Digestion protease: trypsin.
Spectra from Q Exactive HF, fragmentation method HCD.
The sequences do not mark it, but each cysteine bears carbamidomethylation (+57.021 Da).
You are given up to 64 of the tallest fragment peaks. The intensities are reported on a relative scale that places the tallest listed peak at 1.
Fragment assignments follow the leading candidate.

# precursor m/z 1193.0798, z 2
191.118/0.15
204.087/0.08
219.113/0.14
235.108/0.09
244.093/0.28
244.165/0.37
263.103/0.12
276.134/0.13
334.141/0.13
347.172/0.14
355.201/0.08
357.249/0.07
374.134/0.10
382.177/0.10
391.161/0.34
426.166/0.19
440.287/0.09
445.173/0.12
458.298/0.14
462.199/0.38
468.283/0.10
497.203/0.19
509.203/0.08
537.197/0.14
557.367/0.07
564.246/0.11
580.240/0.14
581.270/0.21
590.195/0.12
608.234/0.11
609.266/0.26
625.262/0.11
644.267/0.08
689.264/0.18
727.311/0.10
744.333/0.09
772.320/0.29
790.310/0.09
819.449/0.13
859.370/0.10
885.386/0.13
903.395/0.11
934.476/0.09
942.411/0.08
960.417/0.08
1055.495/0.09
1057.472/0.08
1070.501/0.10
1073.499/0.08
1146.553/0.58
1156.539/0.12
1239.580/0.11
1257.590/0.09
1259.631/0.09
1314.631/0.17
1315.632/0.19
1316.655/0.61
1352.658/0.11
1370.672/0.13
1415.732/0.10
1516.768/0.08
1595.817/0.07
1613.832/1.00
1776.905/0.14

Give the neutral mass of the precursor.
2384.145 Da, which is the difference m/z − 1.00728 multiplied by 2.

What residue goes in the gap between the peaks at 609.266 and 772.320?
The two peaks differ by 163.054; this matches tyrosine (Y), residue mass 163.063.

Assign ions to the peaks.
191.118 a2
219.113 b2
235.108 DF-28 internal
244.093 QD internal
244.165 y2
263.103 DF internal
276.134 FQ internal
347.172 b3
355.201 PTVG internal
357.249 y3
391.161 FQD internal
426.166 DFY internal
440.287 y4-18
445.173 b4-17
458.298 y4
462.199 b4
468.283 PTVGL internal
557.367 y5
581.270 a5
590.195 PDDMM internal
609.266 b5
689.264 PDDMMV internal
744.333 a6
772.320 b6
819.449 y7
934.476 y8
1146.553 y10
1259.631 y11
1316.655 y12
1415.732 y13
1516.768 y14
1595.817 y15-18
1613.832 y15
1776.905 y16

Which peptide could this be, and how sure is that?
AFQDFYPTVGLPDDMMVTLPK (high)

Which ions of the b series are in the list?
b2, b3, b4, b5 and b6.

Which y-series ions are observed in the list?
y2, y3, y4, y5, y7, y8, y10, y11, y12, y13, y14, y15 and y16.

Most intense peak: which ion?
The signal at m/z 1613.832 is annotated y15: the last 15 residues (PTVGLPDDMMVTLPK), charge 1+.

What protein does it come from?
Lipocalin 15 (LCN15, A0A9L0RF79), residues 142 to 162.